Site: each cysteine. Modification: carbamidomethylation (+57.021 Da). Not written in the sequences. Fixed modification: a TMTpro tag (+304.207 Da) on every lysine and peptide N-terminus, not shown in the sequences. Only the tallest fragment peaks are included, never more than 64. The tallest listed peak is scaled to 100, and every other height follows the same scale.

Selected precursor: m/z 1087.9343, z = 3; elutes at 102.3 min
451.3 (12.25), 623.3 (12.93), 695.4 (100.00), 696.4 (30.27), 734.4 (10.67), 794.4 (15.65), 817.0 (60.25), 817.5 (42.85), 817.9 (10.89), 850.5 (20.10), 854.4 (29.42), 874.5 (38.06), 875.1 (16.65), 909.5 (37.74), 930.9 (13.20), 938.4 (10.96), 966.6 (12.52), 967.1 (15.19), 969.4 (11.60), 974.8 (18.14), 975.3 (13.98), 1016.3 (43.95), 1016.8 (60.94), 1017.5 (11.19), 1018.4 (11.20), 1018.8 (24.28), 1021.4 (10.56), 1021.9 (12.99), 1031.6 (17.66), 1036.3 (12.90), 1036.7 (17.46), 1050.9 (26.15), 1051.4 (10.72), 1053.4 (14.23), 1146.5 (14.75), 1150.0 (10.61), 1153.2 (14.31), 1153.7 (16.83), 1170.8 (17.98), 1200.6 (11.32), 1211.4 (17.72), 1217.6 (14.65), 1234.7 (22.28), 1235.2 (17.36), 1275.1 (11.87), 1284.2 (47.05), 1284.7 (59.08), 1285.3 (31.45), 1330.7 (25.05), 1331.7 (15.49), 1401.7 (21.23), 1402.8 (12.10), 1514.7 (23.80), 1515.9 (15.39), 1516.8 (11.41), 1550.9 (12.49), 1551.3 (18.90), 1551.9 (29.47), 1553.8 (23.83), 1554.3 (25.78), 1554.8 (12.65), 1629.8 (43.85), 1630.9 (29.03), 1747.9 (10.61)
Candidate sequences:
* GTIYDYEAIALN(deam)KNEYVPFK (99%)
Elemental formula: C134[13C]21H236N26[15N]6O43
Share of listed intensity explained: 45%
Backbone bonds with an ion: 12 of 19
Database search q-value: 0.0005
Neutral mass: 3260.781 Da
Order taken from the database: G1-D5, Y6-E7, N14-E15, P18-F19
Peak labels:
451.3 (12.25) "y1", 623.3 (12.93) "?", 695.4 (100.00) "y3", 696.4 (30.27) "y3 isotope", 734.4 (10.67) "?", 794.4 (15.65) "y4", 817.0 (60.25) "y8++", 817.5 (42.85) "?", 817.9 (10.89) "?", 850.5 (20.10) "?", 854.4 (29.42) "b5", 874.5 (38.06) "y9++", 875.1 (16.65) "?", 909.5 (37.74) "?", 930.9 (13.20) "y10++", 938.4 (10.96) "?", 966.6 (12.52) "y11++", 967.1 (15.19) "?", 969.4 (11.60) "?", 974.8 (18.14) "?", 975.3 (13.98) "?", 1016.3 (43.95) "?", 1016.8 (60.94) "?", 1017.5 (11.19) "?", 1018.4 (11.20) "?", 1018.8 (24.28) "?", 1021.4 (10.56) "?", 1021.9 (12.99) "?", 1031.6 (17.66) "b13++", 1036.3 (12.90) "?", 1036.7 (17.46) "?", 1050.9 (26.15) "?", 1051.4 (10.72) "?", 1053.4 (14.23) "?", 1146.5 (14.75) "b7", 1150.0 (10.61) "?", 1153.2 (14.31) "b15++", 1153.7 (16.83) "?", 1170.8 (17.98) "?", 1200.6 (11.32) "y7", 1211.4 (17.72) "?", 1217.6 (14.65) "b8", 1234.7 (22.28) "b16++", 1235.2 (17.36) "?", 1275.1 (11.87) "?", 1284.2 (47.05) "b17++", 1284.7 (59.08) "?", 1285.3 (31.45) "?", 1330.7 (25.05) "b9", 1331.7 (15.49) "b9 isotope", 1401.7 (21.23) "b10", 1402.8 (12.10) "b10 isotope", 1514.7 (23.80) "b11", 1515.9 (15.39) "b11 isotope", 1516.8 (11.41) "?", 1550.9 (12.49) "?", 1551.3 (18.90) "?", 1551.9 (29.47) "?", 1553.8 (23.83) "?", 1554.3 (25.78) "?", 1554.8 (12.65) "?", 1629.8 (43.85) "b12", 1630.9 (29.03) "b12 isotope", 1747.9 (10.61) "y9"

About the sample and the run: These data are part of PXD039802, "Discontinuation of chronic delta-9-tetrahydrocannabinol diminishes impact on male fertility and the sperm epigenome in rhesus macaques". Sample source (organism): Macaca mulatta. Sample conditions: run type: fraction series; material: seminal fluid; mixed conditions: pre-THC, moderate THC, heavy THC and post-discontinuation samples plus pooled reference. Digestion protease: trypsin. Run on Orbitrap Fusion. The fragment scans are low resolution (about ±0.5 m/z).